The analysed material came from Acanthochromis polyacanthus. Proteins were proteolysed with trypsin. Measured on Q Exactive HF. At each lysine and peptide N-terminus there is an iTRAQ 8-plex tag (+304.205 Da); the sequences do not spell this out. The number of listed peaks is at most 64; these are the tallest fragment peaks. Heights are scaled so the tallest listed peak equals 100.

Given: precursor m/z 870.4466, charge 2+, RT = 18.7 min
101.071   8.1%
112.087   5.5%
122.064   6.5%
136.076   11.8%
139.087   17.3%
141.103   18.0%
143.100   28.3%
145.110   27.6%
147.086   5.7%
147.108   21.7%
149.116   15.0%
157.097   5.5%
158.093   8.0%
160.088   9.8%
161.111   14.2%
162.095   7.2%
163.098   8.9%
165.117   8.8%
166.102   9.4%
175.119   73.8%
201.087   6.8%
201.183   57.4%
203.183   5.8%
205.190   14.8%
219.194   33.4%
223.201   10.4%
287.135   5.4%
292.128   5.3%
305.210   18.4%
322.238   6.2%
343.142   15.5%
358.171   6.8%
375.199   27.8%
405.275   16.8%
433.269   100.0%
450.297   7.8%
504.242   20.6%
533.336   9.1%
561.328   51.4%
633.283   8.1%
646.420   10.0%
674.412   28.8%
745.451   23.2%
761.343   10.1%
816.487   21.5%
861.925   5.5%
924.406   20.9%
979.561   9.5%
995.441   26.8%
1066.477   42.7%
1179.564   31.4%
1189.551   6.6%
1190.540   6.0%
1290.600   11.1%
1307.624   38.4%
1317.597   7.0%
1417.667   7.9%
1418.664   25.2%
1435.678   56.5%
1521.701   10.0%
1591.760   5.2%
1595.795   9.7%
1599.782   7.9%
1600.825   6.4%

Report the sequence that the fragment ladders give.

The precursor m/z of 870.4466 at charge 2+ translates to a neutral mass of 1738.879 Da.

y series, reading in from the C-terminus, initial value water plus a proton (19.018):
y1 175.119: +156.101 = R
y3 375.199: +200.080 = a gap that could be A + E, or C + P
y4 504.242: +129.043 = E
y5 633.283: +129.041 = E
y6 761.343: +128.060 = Q
y7 924.406: +163.063 = Y
y8 995.441: +71.035 = A
y9 1066.477: +71.036 = A
y10 1179.564: +113.087 = L/I
y11 1307.624: +128.060 = Q
What is left from the last y ion to MH+: 432.26 = Q with the terminal +304.21

We read the b series from the N-terminus, starting from a proton (1.007):
b1 433.269: +432.262 = Q with the terminal +304.21
b2 561.328: +128.059 = Q
b3 674.412: +113.084 = L/I
b4 745.451: +71.039 = A
b5 816.487: +71.036 = A

From these steps alone: QQLAAYQEE<gap 200.080>R. Leu and Ile weigh the same, so both are written L.

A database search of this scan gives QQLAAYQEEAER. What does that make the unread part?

200.080 Da is AE, whose residues add up to 200.080.
Peptide mass: 1738.879 Da (calculated).

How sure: 99%
Peak labels:
175.119 y(1)
375.199 y(3)
504.242 y(4)
633.283 y(5)
761.343 y(6)
924.406 y(7)
995.441 y(8)
1066.477 y(9)
1179.564 y(10)
1307.624 y(11)
433.269 b(1)
561.328 b(2)
674.412 b(3)
745.451 b(4)
816.487 b(5)
158.093 y(1)-NH3
287.135 y(2)-NH3
358.171 y(3)-NH3
1290.600 y(11)-NH3
405.275 a(1)
533.336 a(2)
646.420 a(3)
861.925 p-NH3^2
201.087 int. EA
292.128 int. YQ
101.071 Q immonium
112.087 R-NH3 immonium
136.076 Y immonium
305.210 intact tag